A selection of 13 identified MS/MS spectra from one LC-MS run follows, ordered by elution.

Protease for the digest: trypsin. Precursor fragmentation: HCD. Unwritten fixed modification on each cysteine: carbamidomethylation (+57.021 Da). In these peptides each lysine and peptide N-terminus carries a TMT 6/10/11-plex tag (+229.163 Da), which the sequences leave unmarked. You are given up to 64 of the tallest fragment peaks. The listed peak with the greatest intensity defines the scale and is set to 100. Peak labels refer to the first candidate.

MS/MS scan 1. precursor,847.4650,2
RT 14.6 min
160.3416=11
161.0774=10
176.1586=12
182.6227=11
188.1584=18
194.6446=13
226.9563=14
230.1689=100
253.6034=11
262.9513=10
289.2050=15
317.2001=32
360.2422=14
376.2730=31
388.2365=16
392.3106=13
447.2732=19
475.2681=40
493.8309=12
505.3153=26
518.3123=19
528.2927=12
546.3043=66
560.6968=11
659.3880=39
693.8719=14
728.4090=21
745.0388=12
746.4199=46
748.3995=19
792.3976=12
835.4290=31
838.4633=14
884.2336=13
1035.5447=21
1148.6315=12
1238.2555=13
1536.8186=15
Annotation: 376.27 y1; 505.32 y2; 748.40 y5; 835.43 y6; 1035.54 y8; 1148.63 y9; 317.20 b1; 388.24 b2; 475.27 b3; 546.30 b4; 659.39 b5; 746.42 b6; 528.29 b4-H2O; 728.41 b6-H2O; 289.21 a1; 360.24 a2; 447.27 a3; 518.31 a4; 838.46 prec-H2O++; 230.17 intact tag
Proposed sequence: SASALSISGGEEK
Assignment confidence: near certain, 99%
Explained intensity: 72% | Cleavages seen: 10 of 12 | Observed mass: 1692.915 Da

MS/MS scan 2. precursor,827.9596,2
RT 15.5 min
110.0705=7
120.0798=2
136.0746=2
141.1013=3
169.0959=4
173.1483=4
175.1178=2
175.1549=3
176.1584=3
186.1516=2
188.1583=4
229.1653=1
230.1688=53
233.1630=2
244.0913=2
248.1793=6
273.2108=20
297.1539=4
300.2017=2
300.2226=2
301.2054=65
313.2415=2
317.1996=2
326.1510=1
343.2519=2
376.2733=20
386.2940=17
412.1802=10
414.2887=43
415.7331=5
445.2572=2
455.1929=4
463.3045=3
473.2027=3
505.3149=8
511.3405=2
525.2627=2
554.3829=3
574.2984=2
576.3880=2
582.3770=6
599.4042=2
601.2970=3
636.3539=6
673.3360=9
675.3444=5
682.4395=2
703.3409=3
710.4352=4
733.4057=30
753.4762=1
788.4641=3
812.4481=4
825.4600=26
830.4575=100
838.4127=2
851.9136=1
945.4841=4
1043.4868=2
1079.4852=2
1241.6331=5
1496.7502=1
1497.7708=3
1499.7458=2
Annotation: 376.27 y1; 505.31 y2; 636.35 y3; 733.41 y4; 830.46 y5; 415.73 y5++; 945.48 y6; 1241.63 y9; 301.21 b1; 414.29 b2; 511.34 b3; 582.38 b4; 710.44 b5; 825.46 b6; 812.45 y5-H2O; 273.21 a1; 386.29 a2; 554.38 a4; 682.44 a5; 141.10 internal PA-CO; 169.10 internal PA; 244.09 internal QD; 297.15 internal PAQ; 326.15 internal PPM; 412.18 internal PAQD; 455.19 internal PPME; 230.17 intact tag
Proposed sequence: ALPAQDPPMEK
Assignment confidence: near certain, 99%
Explained intensity: 82% | Cleavages seen: 10 of 10 | Observed mass: 1653.905 Da

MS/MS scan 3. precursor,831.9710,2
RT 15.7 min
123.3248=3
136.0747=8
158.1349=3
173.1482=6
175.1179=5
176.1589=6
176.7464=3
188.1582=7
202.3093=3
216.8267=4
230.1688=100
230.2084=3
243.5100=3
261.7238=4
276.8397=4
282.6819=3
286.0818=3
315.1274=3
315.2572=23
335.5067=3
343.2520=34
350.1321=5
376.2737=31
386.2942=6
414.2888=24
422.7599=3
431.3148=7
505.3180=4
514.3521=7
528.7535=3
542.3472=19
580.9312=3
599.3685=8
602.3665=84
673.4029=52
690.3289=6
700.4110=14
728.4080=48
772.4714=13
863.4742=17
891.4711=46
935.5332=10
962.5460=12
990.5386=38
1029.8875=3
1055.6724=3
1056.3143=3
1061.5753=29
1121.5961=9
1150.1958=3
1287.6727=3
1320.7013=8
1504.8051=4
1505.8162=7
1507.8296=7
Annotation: 376.27 y1; 505.32 y2; 602.37 y3; 673.40 y4; 772.47 y5; 935.53 y6; 1121.60 y8; 1320.70 y10; 343.25 b1; 414.29 b2; 542.35 b3; 599.37 b4; 728.41 b5; 891.47 b6; 990.54 b7; 1061.58 b8; 1287.67 b10; 315.26 a1; 386.29 a2; 514.35 a3; 700.41 a5; 863.47 a6; 962.55 a7; 315.13 internal QGE; 350.13 internal GEY; 136.07 imm Y; 230.17 intact tag
Proposed sequence: LAQGEYVAPEK
Assignment confidence: near certain, 99%
Explained intensity: 85% | Cleavages seen: 10 of 10 | Observed mass: 1661.927 Da

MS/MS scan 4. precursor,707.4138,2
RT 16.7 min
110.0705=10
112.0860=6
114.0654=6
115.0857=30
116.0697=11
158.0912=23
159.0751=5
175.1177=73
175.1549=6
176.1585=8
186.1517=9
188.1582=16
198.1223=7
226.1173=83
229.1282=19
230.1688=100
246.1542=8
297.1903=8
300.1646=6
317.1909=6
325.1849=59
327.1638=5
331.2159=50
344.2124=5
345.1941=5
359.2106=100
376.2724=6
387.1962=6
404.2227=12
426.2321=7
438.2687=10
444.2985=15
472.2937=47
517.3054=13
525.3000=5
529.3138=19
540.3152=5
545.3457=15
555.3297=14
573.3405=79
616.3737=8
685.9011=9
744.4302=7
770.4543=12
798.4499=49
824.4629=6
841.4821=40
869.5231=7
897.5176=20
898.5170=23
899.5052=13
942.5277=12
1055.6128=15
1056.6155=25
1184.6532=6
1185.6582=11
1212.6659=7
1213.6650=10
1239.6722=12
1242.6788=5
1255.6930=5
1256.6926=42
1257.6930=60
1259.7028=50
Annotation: 175.12 y1; 246.15 y2; 317.19 y3; 404.22 y4; 517.31 y5; 616.37 y6; 744.43 y7; 841.48 y8; 942.53 y9; 1055.61 y10; 359.21 b1; 472.29 b2; 573.34 b3; 798.45 b5; 897.52 b6; 158.09 y1-NH3; 229.13 y2-NH3; 300.16 y3-NH3; 387.20 y4-NH3; 824.46 y8-NH3; 555.33 b3-H2O; 331.22 a1; 444.30 a2; 545.35 a3; 770.45 a5; 869.52 a6; 159.08 internal SA; 198.12 internal PQ-CO; 226.12 internal PQ; 325.18 internal PQV; 327.16 internal TPQ; 426.23 internal TPQV; 438.27 internal PQVI; 525.30 internal PQVIS; 112.09 imm R-NH3; 230.17 intact tag; 898.52 b6 isotope
Proposed sequence: ELTPQVISAAR
Assignment confidence: near certain, 99%
Explained intensity: 71% | Cleavages seen: 10 of 10 | Observed mass: 1412.813 Da

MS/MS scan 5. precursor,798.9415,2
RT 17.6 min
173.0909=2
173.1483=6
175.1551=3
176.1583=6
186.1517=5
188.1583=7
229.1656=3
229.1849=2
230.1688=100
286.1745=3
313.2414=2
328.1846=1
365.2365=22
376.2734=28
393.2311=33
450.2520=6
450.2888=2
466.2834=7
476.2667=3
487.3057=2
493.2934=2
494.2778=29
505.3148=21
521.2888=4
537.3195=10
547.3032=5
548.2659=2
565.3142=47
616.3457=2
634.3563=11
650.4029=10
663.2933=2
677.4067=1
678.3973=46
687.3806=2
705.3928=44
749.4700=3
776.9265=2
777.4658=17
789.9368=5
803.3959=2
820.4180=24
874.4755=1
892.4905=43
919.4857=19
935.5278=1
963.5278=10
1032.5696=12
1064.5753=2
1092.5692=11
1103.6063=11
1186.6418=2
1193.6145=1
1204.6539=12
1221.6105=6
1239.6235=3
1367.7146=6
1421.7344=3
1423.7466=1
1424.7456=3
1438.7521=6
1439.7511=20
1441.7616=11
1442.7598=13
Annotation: 376.27 y1; 505.31 y2; 634.36 y3; 705.39 y4; 820.42 y5; 919.49 y6; 1032.57 y7; 1103.61 y8; 1204.65 y9; 393.23 b1; 494.28 b2; 565.31 b3; 678.40 b4; 777.47 b5; 892.49 b6; 963.53 b7; 1092.57 b8; 1221.61 b9; 487.31 y2-H2O; 616.35 y3-H2O; 687.38 y4-H2O; 803.40 y5-NH3; 1186.64 y9-H2O; 476.27 b2-H2O; 547.30 b3-H2O; 874.48 b6-H2O; 365.24 a1; 466.28 a2; 537.32 a3; 650.40 a4; 749.47 a5; 935.53 a7; 1064.58 a8; 1193.61 a9; 789.94 prec-H2O++; 173.09 internal TA; 286.17 internal TAL; 328.18 internal LVD; 230.17 intact tag
Proposed sequence: YTALVDAEEK
Assignment confidence: near certain, 99%
Explained intensity: 83% | Cleavages seen: 9 of 9 | Observed mass: 1595.868 Da

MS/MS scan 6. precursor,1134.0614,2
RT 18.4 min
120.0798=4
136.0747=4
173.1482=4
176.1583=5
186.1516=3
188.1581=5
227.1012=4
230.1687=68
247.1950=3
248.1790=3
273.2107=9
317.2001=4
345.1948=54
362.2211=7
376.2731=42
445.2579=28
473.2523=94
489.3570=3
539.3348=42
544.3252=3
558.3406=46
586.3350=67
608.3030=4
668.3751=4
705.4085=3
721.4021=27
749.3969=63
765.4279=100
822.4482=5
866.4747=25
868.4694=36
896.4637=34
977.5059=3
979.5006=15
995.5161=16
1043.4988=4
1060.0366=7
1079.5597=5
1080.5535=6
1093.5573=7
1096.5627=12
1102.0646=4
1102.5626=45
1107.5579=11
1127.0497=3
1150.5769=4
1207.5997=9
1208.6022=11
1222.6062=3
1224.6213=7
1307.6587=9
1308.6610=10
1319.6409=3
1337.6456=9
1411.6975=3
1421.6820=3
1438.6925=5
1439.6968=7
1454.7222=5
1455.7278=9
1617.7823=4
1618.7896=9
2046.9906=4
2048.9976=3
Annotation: 376.27 y1; 539.33 y2; 668.38 y3; 765.43 y4; 866.47 y5; 995.52 y6; 1096.56 y7; 1224.62 y8; 345.19 b1; 473.25 b2; 586.34 b3; 749.40 b4; 896.46 b5; 1043.50 b6; 977.51 y6-H2O; 1207.60 y8-NH3; 1307.66 y9-CH4SO; 1454.72 y10-CH4SO; 1617.78 y11-CH4SO; 979.50 b6-CH4SO; 1107.56 b7-CH4SO; 1208.60 b8-CH4SO; 1337.65 b9-CH4SO; 1438.69 b10-CH4SO; 317.20 a1; 445.26 a2; 558.34 a3; 721.40 a4; 868.47 a5; 1102.06 prec-CH4SO++; 227.10 internal PE; 120.08 imm F; 136.07 imm Y; 230.17 intact tag; 1308.66 y9-CH4SO isotope; 1439.70 b10-CH4SO isotope; 1455.73 y10-CH4SO isotope
Proposed sequence: DQIYFM(ox)QTETPEYK
Assignment confidence: near certain, 99%
Explained intensity: 85% | Cleavages seen: 13 of 13 | Observed mass: 2266.108 Da

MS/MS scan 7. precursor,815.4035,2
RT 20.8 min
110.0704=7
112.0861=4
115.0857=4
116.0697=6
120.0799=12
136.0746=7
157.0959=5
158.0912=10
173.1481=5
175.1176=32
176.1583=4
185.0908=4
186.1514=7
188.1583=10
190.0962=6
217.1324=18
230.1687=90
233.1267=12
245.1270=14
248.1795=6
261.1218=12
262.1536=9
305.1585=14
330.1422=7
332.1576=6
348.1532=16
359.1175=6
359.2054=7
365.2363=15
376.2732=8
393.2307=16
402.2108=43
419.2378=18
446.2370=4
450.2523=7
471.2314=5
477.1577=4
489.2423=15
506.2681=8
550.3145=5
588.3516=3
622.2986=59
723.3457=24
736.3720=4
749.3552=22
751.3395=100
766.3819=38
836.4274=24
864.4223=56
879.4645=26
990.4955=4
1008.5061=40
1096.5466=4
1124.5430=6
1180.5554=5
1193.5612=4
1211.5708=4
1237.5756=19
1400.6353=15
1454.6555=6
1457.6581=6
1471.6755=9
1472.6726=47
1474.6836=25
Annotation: 175.12 y1; 419.24 y3; 506.27 y4; 766.38 y6; 879.46 y7; 1008.51 y8; 1180.56 y10; 1237.58 y11; 393.23 b1; 450.25 b2; 622.30 b4; 751.34 b5; 864.42 b6; 1124.54 b8; 1211.57 b9; 158.09 y1-NH3; 305.16 y2-NH3; 402.21 y3-NH3; 489.24 y4-NH3; 749.36 y6-NH3; 990.50 y8-H2O; 1193.56 b9-H2O; 365.24 a1; 723.35 a5; 836.43 a6; 1096.55 a8; 157.10 internal SP-CO; 185.09 internal SP; 217.13 internal PF-CO; 233.13 internal PY-CO; 245.13 internal PF; 261.12 internal PY; 330.14 internal PYS-H2O; 332.16 internal SPF; 348.15 internal PYS; 359.12 internal GGDE; 112.09 imm R-NH3; 120.08 imm F; 136.07 imm Y; 230.17 intact tag
Proposed sequence: YGGDEIPYSPFR
Assignment confidence: near certain, 99%
Explained intensity: 80% | Cleavages seen: 8 of 11 | Observed mass: 1628.792 Da

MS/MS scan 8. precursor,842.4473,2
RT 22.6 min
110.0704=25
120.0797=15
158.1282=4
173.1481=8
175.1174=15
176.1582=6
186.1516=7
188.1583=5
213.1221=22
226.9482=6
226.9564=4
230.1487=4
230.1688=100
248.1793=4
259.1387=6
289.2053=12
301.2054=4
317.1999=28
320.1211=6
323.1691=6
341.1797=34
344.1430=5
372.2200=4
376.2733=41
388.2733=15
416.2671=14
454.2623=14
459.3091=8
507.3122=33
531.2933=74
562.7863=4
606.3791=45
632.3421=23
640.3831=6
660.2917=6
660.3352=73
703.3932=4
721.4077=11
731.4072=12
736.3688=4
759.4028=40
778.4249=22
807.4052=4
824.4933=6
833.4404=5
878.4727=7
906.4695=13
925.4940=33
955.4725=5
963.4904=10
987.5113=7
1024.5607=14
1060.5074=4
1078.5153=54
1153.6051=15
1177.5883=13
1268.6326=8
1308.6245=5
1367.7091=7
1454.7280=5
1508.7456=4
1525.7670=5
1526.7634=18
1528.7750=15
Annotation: 376.27 y1; 507.31 y2; 606.38 y3; 721.41 y4; 778.42 y5; 925.49 y6; 1024.56 y7; 1153.61 y8; 1268.63 y9; 1367.71 y10; 317.20 b1; 416.27 b2; 531.29 b3; 660.34 b4; 759.40 b5; 906.47 b6; 963.49 b7; 1078.52 b8; 1177.59 b9; 1308.62 b10; 703.39 y4-H2O; 1060.51 b8-H2O; 289.21 a1; 388.27 a2; 632.34 a4; 731.41 a5; 878.47 a6; 833.44 prec-H2O++; 320.12 internal FGD; 344.14 internal VDE; 120.08 imm F; 230.17 intact tag
Proposed sequence: SVDEVFGDVMK
Assignment confidence: near certain, 99%
Explained intensity: 74% | Cleavages seen: 10 of 10 | Observed mass: 1682.880 Da

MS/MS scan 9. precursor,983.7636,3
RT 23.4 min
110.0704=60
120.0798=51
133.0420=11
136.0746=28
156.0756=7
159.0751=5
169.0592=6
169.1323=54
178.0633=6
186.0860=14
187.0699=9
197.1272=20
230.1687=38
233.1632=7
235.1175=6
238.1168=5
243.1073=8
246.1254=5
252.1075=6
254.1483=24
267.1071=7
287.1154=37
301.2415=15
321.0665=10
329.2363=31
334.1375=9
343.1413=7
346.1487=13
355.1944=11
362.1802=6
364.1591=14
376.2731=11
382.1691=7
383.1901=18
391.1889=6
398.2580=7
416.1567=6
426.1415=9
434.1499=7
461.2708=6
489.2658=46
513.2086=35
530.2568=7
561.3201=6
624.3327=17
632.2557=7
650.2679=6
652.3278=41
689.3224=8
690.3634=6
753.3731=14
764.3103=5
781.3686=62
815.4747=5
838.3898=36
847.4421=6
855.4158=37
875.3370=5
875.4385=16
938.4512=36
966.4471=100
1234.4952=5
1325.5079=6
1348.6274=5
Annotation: 287.12 y2; 416.16 y3; 513.21 y4; 650.27 y5; 764.31 y6; 1325.51 y10; 329.24 b1; 489.27 b2; 652.33 b3; 781.37 b4; 838.39 b5; 966.45 b6; 632.26 y5-H2O; 875.34 y7-NH3; 301.24 a1; 461.27 a2; 624.33 a3; 753.37 a4; 938.45 a6; 159.08 internal EG-CO; 169.06 internal EG-H2O; 186.09 internal GQ; 187.07 internal EG; 235.12 internal HP; 243.11 internal QN; 252.11 internal NH; 267.11 internal EH; 321.07 internal CC; 334.14 internal GEF; 346.15 internal HPE-H2O; 364.16 internal HPE; 434.15 internal ICC; 110.07 imm H; 120.08 imm F; 133.04 imm C(cam); 136.07 imm Y; 230.17 intact tag
Proposed sequence: VCYEGQP(ox)VGEFICCLQNHPEHM
Assignment confidence: near certain, 99%
Explained intensity: 72% | Cleavages seen: 12 of 21 | Observed mass: 2948.269 Da

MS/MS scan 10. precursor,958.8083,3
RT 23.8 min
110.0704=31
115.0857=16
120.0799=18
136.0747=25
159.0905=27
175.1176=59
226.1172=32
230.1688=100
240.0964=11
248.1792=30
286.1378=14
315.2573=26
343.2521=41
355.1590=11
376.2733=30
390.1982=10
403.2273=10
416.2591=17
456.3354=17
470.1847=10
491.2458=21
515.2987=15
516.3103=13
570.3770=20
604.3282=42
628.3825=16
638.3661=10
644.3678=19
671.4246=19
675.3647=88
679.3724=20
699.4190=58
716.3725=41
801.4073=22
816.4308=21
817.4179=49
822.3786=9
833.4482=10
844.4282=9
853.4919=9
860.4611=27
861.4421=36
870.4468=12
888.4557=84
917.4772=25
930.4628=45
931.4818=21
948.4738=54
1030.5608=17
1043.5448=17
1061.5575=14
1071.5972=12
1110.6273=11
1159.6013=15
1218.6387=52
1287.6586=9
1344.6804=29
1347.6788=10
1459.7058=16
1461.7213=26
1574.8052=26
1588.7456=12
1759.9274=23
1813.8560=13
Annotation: 175.12 y1; 403.23 y3; 516.31 y4; 679.37 y5; 816.43 y6; 917.48 y7; 1030.56 y8; 1159.60 y9; 1287.66 y11; 1344.68 y12; 1459.71 y13; 1588.75 y14; 1813.86 y16; 390.20 b1; 491.25 b2; 604.33 b3; 675.36 b4; 861.44 b5; 948.47 b6; 1061.56 b7; 930.46 b6-H2O; 1043.54 b7-H2O; 833.45 a5; 226.12 internal PQ; 355.16 internal PQE; 470.18 internal PQED; 110.07 imm H; 136.07 imm Y; 159.09 imm W; 230.17 intact tag
Proposed sequence: CTLAWSLPQEDGGAEITHYIVER
Assignment confidence: near certain, 99%
Explained intensity: 50% | Cleavages seen: 19 of 22 | Observed mass: 2873.403 Da

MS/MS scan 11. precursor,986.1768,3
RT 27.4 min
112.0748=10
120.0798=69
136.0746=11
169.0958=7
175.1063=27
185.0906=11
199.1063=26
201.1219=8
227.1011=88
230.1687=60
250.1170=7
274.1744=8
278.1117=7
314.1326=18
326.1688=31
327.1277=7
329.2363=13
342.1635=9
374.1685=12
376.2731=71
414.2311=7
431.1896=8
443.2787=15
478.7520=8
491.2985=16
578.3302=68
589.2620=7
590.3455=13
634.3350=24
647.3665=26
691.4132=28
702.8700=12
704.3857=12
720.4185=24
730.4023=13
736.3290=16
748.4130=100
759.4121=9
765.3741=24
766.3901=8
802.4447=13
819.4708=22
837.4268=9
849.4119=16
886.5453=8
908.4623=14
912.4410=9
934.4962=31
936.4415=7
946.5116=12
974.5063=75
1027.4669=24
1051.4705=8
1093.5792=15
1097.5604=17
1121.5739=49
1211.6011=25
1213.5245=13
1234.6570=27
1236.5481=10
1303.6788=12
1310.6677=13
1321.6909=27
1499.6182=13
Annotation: 376.27 y1; 491.30 y2; 578.33 y3; 691.41 y4; 819.47 y5; 934.50 y6; 1097.56 y7; 1211.60 y8; 1310.67 y9; 329.24 b1; 443.28 b2; 590.35 b3; 647.37 b4; 748.41 b5; 974.51 b7; 1121.57 b8; 1234.66 b9; 1321.69 b10; 802.44 y5-NH3; 730.40 b5-H2O; 1303.68 b10-H2O; 720.42 a5; 946.51 a7; 1093.58 a8; 185.09 internal SP; 199.11 internal TP; 201.12 internal LS; 227.10 internal PE; 250.12 internal NY-CO; 278.11 internal NY; 314.13 internal SPE; 326.17 internal PEV; 374.17 internal PEF; 120.08 imm F; 136.07 imm Y; 230.17 intact tag
Proposed sequence: VNFGTPEFLSPEVVNYDQISDK
Assignment confidence: near certain, 99%
Explained intensity: 76% | Cleavages seen: 18 of 21 | Observed mass: 2955.509 Da

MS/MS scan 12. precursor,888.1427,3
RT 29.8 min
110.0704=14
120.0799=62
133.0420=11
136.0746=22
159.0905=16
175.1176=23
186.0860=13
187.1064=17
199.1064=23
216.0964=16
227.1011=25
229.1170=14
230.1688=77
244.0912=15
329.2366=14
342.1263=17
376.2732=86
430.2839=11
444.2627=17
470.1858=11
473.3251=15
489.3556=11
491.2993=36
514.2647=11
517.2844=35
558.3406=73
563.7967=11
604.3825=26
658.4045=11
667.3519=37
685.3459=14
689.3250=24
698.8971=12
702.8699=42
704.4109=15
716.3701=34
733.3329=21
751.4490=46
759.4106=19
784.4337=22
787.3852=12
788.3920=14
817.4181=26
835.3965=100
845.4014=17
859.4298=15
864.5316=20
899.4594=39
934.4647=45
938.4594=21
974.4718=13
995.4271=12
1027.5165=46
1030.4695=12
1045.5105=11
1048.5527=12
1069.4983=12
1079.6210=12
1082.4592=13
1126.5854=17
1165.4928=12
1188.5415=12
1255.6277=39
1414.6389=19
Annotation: 376.27 y1; 491.30 y2; 604.38 y3; 751.45 y4; 864.53 y5; 1079.62 y8; 430.28 b2; 558.34 b3; 784.43 b5; 899.46 b6; 1027.52 b7; 1126.59 b8; 1255.63 b9; 216.10 internal GSA; 342.13 internal PED; 470.19 internal QPED; 120.08 imm F; 230.17 intact tag
Proposed sequence: LSQPEDQVEINTGSALFIDK
Assignment confidence: near certain, 99%
Explained intensity: 42% | Cleavages seen: 13 of 19 | Observed mass: 2661.406 Da

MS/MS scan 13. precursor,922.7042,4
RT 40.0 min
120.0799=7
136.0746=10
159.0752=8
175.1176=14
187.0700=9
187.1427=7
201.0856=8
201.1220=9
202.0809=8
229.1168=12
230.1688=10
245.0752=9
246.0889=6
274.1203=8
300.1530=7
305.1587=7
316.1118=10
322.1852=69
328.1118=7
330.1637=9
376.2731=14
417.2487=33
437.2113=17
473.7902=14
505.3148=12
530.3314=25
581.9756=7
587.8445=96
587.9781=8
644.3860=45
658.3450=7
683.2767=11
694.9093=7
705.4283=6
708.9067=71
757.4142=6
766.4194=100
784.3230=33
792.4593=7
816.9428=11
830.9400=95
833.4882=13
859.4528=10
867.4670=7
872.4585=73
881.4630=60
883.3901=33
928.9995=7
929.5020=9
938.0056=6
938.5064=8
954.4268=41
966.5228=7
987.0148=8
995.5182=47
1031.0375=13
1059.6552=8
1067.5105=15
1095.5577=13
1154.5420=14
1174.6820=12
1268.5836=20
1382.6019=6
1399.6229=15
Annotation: 175.12 y1; 322.19 y2; 437.21 y3; 683.28 y5; 784.32 y6; 883.39 y7; 954.43 y8; 1067.51 y9; 1154.54 y10; 1268.58 y11; 1399.62 y12; 833.49 b3; 417.25 b3++; 473.79 b4++; 1059.66 b5; 530.33 b5++; 1174.68 b6; 587.84 b6++; 644.39 b7++; 708.91 b8++; 766.42 b9++; 830.94 b10++; 881.46 b11++; 938.01 b12++; 995.52 b13++; 1031.04 b14++; 1095.56 b15++; 305.16 y2-NH3; 1382.60 y12-NH3; 757.41 b9-H2O++; 872.46 b11-H2O++; 929.00 b12-H2O++; 159.08 internal DA-CO; 187.07 internal DA; 201.09 internal AE; 201.12 internal SL; 202.08 internal NS; 229.12 internal DL; 245.08 internal ED; 246.09 internal MN; 300.15 internal IDA; 316.11 internal DAE; 330.16 internal TID; 120.08 imm F; 230.17 intact tag; 929.50 b12-H2O++ isotope; 938.51 b12++ isotope
Proposed sequence: KMDLIDLEDETIDAEVMNSLAVTMDDFR
Assignment confidence: near certain, 99%
Explained intensity: 89% | Cleavages seen: 24 of 27 | Observed mass: 3686.788 Da